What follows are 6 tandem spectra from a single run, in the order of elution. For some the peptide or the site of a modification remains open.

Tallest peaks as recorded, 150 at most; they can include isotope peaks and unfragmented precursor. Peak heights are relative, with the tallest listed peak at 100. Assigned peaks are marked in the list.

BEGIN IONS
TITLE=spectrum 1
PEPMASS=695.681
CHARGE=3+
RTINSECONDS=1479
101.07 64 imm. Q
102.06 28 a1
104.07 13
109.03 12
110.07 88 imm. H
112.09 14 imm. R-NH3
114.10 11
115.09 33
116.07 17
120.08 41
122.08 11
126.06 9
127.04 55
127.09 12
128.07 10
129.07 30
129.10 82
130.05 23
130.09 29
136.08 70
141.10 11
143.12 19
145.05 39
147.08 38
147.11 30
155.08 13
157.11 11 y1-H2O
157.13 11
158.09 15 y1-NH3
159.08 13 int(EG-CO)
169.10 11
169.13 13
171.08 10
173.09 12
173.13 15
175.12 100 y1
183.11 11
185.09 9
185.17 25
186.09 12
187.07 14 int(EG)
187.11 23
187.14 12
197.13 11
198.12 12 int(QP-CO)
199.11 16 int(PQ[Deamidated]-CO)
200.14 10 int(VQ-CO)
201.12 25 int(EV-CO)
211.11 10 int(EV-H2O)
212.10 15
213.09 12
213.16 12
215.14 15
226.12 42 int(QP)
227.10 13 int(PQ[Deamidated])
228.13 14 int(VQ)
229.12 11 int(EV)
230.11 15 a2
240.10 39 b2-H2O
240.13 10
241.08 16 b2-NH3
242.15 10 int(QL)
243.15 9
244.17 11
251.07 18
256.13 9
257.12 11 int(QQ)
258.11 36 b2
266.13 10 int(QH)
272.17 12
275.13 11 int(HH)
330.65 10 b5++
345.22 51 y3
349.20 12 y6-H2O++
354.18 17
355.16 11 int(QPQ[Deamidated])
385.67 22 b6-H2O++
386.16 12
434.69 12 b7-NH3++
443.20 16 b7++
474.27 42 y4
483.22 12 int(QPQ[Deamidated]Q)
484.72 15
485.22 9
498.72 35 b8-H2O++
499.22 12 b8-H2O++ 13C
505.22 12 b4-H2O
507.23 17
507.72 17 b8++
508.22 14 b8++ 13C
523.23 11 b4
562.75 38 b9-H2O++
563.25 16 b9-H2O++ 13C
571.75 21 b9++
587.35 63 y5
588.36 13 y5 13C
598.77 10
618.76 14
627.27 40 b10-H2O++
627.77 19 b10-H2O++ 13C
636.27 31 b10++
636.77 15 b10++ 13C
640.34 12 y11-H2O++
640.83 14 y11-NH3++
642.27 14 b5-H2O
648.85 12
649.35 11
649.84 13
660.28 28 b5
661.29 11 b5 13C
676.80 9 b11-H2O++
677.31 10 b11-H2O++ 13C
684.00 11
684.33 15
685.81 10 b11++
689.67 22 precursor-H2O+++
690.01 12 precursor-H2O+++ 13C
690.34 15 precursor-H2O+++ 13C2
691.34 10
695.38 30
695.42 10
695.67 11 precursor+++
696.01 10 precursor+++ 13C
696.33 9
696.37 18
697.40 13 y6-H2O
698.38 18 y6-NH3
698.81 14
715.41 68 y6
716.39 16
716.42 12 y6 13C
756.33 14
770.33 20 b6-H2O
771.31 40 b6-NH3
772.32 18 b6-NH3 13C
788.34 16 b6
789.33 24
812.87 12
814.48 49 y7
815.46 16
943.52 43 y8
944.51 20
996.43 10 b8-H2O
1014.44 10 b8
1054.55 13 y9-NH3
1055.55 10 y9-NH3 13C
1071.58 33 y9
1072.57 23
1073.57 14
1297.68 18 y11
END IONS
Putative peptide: Q[Deamidated]QQHHQPQ[Deamidated]QEVQLEGLR
Reliability: 0.50
Close rivals: Q[Deamidated]QQHHQ[Deamidated]PQQEVQLEGLR, 0.20; QQ[Deamidated]QHHQPQ[Deamidated]QEVQLEGLR, 0.10; QQQ[Deamidated]HHQPQ[Deamidated]QEVQLEGLR, 0.05
Precursor neutral mass: 2084.021 Da

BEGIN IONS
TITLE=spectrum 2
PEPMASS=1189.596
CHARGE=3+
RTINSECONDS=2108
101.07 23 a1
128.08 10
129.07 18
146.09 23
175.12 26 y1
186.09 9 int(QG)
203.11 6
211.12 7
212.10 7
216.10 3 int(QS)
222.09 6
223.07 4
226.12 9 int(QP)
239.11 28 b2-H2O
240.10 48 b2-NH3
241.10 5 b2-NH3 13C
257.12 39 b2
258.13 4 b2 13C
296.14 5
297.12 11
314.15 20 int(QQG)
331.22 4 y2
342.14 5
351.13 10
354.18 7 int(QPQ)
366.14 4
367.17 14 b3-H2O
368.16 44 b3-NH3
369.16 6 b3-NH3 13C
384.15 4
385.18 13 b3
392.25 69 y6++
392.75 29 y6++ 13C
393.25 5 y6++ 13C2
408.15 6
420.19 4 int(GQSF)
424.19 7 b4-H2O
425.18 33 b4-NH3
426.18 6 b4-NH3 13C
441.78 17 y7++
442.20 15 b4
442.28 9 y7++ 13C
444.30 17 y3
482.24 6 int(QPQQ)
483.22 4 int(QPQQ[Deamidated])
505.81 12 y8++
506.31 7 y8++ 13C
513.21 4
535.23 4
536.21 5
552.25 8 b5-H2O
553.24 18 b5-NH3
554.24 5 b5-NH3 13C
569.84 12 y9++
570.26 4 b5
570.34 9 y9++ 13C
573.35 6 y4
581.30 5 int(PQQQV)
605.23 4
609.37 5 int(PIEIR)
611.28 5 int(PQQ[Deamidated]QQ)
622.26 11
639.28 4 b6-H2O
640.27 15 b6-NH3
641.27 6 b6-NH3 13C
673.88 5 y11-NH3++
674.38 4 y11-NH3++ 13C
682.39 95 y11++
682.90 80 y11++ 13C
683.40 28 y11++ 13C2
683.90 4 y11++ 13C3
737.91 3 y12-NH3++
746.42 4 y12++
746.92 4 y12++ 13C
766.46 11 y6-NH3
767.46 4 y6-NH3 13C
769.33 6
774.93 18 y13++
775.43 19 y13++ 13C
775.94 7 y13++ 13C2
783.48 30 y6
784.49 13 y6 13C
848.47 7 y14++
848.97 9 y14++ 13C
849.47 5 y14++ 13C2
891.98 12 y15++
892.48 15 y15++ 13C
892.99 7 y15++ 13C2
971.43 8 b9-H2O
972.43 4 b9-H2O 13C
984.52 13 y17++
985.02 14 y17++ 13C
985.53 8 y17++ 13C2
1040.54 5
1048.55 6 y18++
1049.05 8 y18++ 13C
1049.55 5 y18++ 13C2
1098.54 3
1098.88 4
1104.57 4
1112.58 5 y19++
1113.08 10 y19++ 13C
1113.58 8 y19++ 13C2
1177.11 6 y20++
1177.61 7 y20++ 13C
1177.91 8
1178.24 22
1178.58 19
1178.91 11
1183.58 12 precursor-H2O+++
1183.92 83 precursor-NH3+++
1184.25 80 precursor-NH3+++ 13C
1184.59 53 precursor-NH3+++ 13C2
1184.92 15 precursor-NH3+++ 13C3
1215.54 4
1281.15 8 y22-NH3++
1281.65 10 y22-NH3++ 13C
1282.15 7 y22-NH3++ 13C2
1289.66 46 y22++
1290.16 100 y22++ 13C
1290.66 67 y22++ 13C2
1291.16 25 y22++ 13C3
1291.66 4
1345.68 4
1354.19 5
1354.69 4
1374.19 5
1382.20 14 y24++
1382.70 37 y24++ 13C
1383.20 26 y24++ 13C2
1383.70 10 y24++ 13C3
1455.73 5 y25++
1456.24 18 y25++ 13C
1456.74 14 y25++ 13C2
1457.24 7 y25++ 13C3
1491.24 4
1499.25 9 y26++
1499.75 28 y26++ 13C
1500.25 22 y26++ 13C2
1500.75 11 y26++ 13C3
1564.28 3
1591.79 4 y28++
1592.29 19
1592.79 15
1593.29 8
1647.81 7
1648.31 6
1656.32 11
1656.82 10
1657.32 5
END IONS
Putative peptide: QQQGQSFGQPQQ[Deamidated]QQGQSFGQPQQQVPIEIRR
Reliability: 0.45
Close rivals: QQQGQSFGQPQQQ[Deamidated]QGQSFGQPQQQVPIEIRR, 0.25; QQQGQSFGQPQ[Deamidated]QQQGQSFGQPQQQVPIEIRR, 0.20; QQQGQSFGQPQQQQ[Deamidated]GQSFGQPQQQVPIEIRR, 0.10
Taxon: Triticum aestivum | Precursor neutral mass: 3565.766 Da

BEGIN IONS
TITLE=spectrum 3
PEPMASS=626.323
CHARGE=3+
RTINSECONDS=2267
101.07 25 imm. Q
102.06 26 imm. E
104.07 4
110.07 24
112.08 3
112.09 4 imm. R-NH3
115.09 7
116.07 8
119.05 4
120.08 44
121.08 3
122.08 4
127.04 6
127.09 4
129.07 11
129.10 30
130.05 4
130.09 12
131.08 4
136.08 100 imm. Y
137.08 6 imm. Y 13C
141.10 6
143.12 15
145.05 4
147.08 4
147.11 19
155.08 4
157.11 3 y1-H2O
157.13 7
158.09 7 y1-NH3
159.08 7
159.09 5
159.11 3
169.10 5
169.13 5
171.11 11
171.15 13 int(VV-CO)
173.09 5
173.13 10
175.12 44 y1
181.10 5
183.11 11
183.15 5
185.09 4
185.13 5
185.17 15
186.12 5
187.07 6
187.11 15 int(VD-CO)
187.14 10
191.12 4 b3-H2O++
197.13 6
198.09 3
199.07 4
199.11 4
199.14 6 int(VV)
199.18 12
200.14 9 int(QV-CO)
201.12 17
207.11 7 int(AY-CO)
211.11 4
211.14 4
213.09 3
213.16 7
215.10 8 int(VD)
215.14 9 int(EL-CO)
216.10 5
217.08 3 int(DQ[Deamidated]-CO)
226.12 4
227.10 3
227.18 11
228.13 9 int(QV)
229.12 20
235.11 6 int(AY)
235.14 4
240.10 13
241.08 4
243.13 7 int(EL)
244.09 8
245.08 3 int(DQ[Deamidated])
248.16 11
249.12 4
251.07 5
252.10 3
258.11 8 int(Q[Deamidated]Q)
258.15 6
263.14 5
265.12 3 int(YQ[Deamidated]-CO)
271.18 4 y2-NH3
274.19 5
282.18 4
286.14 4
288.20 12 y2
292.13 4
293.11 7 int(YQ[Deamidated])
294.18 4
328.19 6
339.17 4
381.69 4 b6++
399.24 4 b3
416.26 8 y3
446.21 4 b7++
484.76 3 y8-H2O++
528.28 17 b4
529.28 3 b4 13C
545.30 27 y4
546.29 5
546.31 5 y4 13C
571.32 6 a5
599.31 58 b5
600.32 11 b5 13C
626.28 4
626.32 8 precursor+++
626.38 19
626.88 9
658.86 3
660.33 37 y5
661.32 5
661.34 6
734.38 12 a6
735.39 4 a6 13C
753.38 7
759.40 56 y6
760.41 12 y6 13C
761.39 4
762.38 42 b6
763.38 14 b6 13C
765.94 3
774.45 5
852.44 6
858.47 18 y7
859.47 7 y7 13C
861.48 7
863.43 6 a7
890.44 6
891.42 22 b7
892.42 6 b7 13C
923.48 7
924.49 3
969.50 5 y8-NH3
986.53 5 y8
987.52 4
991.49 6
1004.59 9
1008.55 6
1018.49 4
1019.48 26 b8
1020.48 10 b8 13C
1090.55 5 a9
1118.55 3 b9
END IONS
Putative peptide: RELEAYQ[Deamidated]QVVDQ[Deamidated]QLR
Reliability: 0.85
Close rivals: RELEAYQ[Deamidated]QVVDQQ[Deamidated]LR, 0.05
Theoretical neutral mass: 1875.9327 Da | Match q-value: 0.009 | Precursor neutral mass: 1875.947 Da

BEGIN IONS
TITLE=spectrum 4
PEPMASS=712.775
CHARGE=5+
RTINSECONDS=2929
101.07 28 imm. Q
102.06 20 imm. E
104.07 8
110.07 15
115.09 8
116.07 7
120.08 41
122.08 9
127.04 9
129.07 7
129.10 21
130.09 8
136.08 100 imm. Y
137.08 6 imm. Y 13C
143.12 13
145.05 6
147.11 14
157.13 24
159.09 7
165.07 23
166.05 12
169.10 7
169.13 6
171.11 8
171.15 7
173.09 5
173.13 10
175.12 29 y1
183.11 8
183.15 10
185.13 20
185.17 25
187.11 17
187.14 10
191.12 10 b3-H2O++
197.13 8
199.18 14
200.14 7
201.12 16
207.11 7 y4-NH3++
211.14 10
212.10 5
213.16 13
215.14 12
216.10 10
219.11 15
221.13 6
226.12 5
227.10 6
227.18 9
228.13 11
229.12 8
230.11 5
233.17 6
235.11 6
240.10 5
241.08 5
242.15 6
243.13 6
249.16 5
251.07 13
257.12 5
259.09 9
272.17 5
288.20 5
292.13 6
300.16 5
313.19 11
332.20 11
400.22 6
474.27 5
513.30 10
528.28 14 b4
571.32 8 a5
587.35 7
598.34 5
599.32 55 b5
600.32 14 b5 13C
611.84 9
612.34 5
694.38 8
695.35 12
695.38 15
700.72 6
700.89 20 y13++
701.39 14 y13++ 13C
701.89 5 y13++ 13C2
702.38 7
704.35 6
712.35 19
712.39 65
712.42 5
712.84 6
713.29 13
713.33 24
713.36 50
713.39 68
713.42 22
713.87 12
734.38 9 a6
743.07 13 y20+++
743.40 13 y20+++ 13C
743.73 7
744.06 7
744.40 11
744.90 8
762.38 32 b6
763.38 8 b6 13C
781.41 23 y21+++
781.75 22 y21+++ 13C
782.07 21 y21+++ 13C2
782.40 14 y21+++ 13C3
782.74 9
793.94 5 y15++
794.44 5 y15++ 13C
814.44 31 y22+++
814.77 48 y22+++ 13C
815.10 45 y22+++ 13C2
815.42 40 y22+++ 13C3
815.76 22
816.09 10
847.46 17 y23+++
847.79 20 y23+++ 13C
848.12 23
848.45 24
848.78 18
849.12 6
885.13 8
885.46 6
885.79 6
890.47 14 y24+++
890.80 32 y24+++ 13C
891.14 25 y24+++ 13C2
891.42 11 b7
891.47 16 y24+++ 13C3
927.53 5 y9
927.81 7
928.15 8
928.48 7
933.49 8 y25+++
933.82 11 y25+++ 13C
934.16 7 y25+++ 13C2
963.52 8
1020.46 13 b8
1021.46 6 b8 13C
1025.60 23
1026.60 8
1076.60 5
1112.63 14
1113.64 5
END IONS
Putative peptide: RELEAYQ[Deamidated]Q[Deamidated]VVDQQLRDVSPGYRPITVSPGTR
Reliability: 0.75
Precursor neutral mass: 3558.839 Da

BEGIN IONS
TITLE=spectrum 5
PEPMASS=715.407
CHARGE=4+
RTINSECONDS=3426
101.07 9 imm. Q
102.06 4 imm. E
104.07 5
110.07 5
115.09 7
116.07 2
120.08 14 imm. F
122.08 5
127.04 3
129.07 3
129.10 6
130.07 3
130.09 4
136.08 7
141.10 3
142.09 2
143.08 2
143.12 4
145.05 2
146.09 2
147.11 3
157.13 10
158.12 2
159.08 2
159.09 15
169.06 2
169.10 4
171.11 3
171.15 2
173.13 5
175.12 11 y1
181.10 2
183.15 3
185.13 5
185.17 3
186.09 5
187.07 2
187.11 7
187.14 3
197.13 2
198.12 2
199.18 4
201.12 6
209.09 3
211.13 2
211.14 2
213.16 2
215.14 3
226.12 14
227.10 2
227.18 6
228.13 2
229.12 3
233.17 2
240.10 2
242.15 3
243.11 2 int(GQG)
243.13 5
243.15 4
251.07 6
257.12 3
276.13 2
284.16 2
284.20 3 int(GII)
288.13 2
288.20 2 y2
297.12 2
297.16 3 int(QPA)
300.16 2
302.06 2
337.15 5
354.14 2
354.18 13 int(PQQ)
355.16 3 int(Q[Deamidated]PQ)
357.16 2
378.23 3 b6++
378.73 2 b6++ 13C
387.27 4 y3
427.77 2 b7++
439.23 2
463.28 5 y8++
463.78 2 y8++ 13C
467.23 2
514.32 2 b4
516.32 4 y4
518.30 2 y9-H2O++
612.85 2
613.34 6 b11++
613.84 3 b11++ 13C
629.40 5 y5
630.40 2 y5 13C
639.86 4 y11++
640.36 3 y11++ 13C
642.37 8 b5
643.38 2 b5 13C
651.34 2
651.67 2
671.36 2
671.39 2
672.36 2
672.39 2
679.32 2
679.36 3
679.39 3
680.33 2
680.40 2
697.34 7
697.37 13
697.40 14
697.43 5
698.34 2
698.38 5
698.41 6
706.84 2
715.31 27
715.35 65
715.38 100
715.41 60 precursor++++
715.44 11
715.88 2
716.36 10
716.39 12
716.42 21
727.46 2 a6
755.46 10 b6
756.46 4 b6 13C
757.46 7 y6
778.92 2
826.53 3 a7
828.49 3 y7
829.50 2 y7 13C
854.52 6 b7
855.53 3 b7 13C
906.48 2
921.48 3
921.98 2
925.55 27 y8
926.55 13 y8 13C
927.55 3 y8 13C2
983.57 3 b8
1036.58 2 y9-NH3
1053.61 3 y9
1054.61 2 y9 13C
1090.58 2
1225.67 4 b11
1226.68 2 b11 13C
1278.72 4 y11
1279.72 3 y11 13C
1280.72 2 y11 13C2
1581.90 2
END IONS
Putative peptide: RPLFQLVQ[Deamidated]GQGIIQ[Deamidated]PQQPAQLEVIR
Reliability: 0.75
Close rivals: RPLFQLVQGQ[Deamidated]GIIQ[Deamidated]PQQPAQLEVIR, 0.10; RPLFQLVQ[Deamidated]GQGIIQPQQPAQLEVIR picked at isotope +1, 0.10
Precursor neutral mass: 2857.599 Da

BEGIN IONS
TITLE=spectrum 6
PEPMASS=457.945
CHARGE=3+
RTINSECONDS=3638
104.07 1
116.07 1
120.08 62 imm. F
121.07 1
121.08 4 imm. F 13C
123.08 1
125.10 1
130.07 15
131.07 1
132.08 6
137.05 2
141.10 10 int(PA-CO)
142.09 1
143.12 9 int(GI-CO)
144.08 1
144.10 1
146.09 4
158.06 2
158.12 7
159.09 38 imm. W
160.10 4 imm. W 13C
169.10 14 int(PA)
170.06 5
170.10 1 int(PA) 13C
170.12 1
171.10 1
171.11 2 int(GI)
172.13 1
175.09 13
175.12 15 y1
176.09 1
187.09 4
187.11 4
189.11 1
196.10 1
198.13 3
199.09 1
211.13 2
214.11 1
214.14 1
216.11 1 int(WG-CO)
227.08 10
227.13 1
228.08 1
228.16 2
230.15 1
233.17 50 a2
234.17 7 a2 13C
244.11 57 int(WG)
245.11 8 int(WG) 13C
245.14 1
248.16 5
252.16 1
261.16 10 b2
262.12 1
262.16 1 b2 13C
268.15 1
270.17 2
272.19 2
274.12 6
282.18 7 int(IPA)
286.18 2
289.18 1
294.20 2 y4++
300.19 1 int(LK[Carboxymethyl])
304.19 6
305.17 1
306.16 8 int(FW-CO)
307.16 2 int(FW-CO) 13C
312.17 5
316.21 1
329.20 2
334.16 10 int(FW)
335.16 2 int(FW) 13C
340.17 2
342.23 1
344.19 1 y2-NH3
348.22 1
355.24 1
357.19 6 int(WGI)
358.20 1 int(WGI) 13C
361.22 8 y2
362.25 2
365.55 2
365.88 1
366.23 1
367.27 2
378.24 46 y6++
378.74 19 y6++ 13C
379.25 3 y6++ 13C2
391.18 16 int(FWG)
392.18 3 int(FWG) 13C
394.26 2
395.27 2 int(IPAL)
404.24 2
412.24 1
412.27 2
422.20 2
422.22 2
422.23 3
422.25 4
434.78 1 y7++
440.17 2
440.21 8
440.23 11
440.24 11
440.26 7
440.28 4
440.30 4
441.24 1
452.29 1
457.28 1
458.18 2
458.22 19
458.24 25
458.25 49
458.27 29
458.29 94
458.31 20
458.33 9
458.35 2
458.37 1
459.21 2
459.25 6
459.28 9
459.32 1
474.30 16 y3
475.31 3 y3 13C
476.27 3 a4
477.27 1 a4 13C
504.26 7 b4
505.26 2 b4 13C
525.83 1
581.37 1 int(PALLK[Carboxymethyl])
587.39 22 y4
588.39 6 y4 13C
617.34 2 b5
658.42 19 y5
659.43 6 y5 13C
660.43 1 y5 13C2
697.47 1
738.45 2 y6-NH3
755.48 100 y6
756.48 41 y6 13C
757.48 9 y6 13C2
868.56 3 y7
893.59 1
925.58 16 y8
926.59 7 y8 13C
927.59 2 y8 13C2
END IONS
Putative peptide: IFWGIPALLK[Carboxymethyl]R
Reliability: 0.75
Precursor neutral mass: 1370.813 Da

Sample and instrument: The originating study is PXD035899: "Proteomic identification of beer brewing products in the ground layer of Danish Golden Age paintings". The digest was prepared with trypsin. Instrument: Q Exactive HF; fragmentation: HCD.